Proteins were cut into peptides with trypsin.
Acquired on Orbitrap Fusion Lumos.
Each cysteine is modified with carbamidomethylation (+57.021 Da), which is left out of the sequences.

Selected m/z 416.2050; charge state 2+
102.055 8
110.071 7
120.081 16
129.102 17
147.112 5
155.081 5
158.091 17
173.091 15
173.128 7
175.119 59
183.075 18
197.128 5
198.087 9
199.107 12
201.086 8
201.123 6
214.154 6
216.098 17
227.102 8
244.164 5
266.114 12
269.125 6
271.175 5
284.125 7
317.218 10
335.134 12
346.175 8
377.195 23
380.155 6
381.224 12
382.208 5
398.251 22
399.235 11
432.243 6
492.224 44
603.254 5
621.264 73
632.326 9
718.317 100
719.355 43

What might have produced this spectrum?
LPEDMAR
ID confidence: secure

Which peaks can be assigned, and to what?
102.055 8 immonium E
110.071 7 ?
120.081 16 ?
129.102 17 ?
147.112 5 ?
155.081 5 ?
158.091 17 y1-NH3
173.091 15 ?
173.128 7 ?
175.119 59 y1
183.075 18 ?
197.128 5 ?
198.087 9 ?
199.107 12 internal PE-CO
201.086 8 ?
201.123 6 ?
214.154 6 ?
216.098 17 ?
227.102 8 internal PE
244.164 5 ?
266.114 12 ?
269.125 6 ?
271.175 5 ?
284.125 7 ?
317.218 10 ?
335.134 12 ?
346.175 8 ?
377.195 23 y3
380.155 6 ?
381.224 12 ?
382.208 5 ?
398.251 22 ?
399.235 11 ?
432.243 6 ?
492.224 44 y4
603.254 5 y5-H2O
621.264 73 y5
632.326 9 ?
718.317 100 y6
719.355 43 ?

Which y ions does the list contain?
y1, y3, y4, y5 and y6.

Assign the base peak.
What appears at m/z 718.317 is y6, namely the last 6 residues (PEDMAR), charge 1+.